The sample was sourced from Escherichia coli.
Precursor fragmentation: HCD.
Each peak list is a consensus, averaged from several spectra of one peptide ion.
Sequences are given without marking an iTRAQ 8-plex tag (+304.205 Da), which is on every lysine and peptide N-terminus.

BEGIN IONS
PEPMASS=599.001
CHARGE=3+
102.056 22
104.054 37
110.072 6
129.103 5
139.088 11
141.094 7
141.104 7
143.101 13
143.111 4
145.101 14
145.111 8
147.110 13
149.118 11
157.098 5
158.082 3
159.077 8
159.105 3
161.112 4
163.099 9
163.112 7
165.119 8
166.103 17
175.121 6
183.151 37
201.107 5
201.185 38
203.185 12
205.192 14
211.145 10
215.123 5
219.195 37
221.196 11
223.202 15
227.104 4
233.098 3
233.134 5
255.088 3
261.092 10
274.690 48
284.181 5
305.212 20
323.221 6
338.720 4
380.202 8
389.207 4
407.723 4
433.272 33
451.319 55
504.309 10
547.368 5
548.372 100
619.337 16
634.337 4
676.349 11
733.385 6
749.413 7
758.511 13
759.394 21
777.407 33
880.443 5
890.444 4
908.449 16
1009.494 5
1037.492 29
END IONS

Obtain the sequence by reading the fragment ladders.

The 3+ precursor at m/z 599.001 corresponds to a neutral mass of 1793.981 Da.

y ladder from the C-terminus, baseline water + proton = 19.018:
y1 451.319: +432.301 = K(+304.21)
y2 548.372: +97.053 = P
y4 758.511: +210.139 = a gap that fits L/I + P (order open)
Interval from the last y ion to the full peptide (MH+): 1036.48 = a gap that this step does not resolve

b series, read from the N-terminus, beginning at a proton (1.007):
b1 433.272: +432.265 = Q with the terminal +304.21
b2 504.309: +71.037 = A
b3 619.337: +115.028 = D
b5 777.407: +158.070 = a gap that fits A + S, or G + T (order open)
b6 908.449: +131.042 = M
b7 1037.492: +129.043 = E

From these steps alone: QAD(158.070 Da)ME(210.139 Da)PK.

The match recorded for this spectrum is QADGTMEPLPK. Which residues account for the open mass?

- GT: calculated 158.069, observed 158.070
- PL: calculated 210.137, observed 210.139
The peptide's calculated mass is 1793.981 Da.

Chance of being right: 0.99
Ion assignments:
E immonium: 102.06
M immonium: 104.05
GT internal: 159.08
PL-CO internal: 183.15
PL internal: 211.15
EP internal: 227.10
TM internal: 233.10
ME internal: 261.09
y(2)++: 274.69
whole tag: 305.21
b(1)+: 433.27
y(1)+: 451.32
b(2)+: 504.31
y(2)+: 548.37
b(3)+: 619.34
a(5)+: 749.41
y(4)+: 758.51
b(5)-H2O+: 759.39
b(5)+: 777.41
a(6)+: 880.44
b(6)-H2O+: 890.44
b(6)+: 908.45
a(7)+: 1009.49
b(7)+: 1037.49